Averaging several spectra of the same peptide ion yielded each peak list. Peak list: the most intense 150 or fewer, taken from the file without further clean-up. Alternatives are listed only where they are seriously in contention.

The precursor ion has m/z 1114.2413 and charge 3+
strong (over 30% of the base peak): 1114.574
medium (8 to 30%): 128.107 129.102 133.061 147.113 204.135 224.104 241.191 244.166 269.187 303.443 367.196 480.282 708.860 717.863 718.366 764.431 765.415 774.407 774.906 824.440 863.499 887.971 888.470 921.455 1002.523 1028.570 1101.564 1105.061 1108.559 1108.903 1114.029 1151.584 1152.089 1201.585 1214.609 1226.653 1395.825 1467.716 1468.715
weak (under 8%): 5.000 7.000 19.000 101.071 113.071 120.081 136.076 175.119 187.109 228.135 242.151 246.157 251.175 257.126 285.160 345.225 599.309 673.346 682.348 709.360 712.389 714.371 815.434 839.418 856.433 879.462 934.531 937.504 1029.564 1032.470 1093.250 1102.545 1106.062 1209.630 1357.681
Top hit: [Acetyl]-IITDNLKQEEHAIVQVEEM[Oxidation]QAVNAVLYGK
Confidence: secure
Other candidates: none close
Chemical formula: C146H238N38O49S
Matched intensity: 45%
Bond coverage: 16 of 28
Order taken from the database: I1-I2, T3-N5, K7-H11, V14-Q15, M19-Q20, N23-V25
Peak assignments:
- 147.113: y1
- 204.135: y2
- 367.196: y3
- 480.282: y4
- 764.431: y7
- 863.499: y8
- 934.531: y9
- 1209.630: y11
- 1467.716: y13
- 269.187: b2
- 599.309: b5
- 712.389: b6
- 682.348: b11(2+)
- 717.863: b12(2+)
- 774.407: b13(2+)
- 887.971: b15(2+)
- 937.504: b16(2+)
- 129.102: y1-18
- 187.109: y2-17
- 839.418: y15-17(2+)
- 251.175: b2-18
- 673.346: b11-18(2+)
- 708.860: b12-18(2+)
- 815.434: b14-17(2+)
- 879.462: b15-17(2+)
- 128.107: a1
- 241.191: a2
- 1108.559: precursor-17(3+)
- 228.135: int NL
- 285.160: int AVN
- 101.071: imm Q
- 136.076: imm Y
- 709.360: b12-18(2+) iso1
- 718.366: b12(2+) iso1
- 774.906: b13(2+) iso1
- 888.470: b15(2+) iso1
- 1108.903: precursor-17(3+) iso1
- 1468.715: y13 iso1

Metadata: Organism(s): Escherichia coli. The experiment used HCD for fragmentation.